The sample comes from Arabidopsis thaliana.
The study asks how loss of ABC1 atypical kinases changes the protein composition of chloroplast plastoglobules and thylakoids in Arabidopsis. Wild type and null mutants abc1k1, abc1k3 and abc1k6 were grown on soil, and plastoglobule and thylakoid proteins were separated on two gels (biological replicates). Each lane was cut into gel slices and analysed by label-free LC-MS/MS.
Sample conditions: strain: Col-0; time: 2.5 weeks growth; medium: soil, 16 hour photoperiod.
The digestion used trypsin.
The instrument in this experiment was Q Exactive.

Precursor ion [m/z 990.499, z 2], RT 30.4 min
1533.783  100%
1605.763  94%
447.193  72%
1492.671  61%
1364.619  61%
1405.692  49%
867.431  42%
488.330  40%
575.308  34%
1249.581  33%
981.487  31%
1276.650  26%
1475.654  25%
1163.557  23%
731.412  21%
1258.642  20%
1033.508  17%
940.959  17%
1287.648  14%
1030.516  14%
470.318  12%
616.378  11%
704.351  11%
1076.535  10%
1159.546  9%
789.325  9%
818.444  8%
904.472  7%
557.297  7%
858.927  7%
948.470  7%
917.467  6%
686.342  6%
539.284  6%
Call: VFKLQDSEESIEKPTTE (confident, 99%)
Modifications: none | Chemical formula: C86H138N20O33 | Monoisotopic mass: 1978.9735 Da | Cleavages seen: 13 of 16 | Order taken from the database: P14-E17
Explained peaks:
470.318 b4-H2O
488.330 b4
557.297 y5-H2O
575.308 y5
616.378 b5
686.342 y6-H2O
704.351 y6
731.412 b6
818.444 b7
858.927 y15-NH3(2+)
867.431 y15(2+)
904.472 y8
940.959 y16(2+)
981.487 p-H2O(2+)
1033.508 y9
1076.535 b9
1163.557 b10
1249.581 y11
1258.642 b11-H2O
1276.650 b11
1364.619 y12
1405.692 b12
1475.654 y13-NH3
1492.671 y13
1533.783 b13
1605.763 y14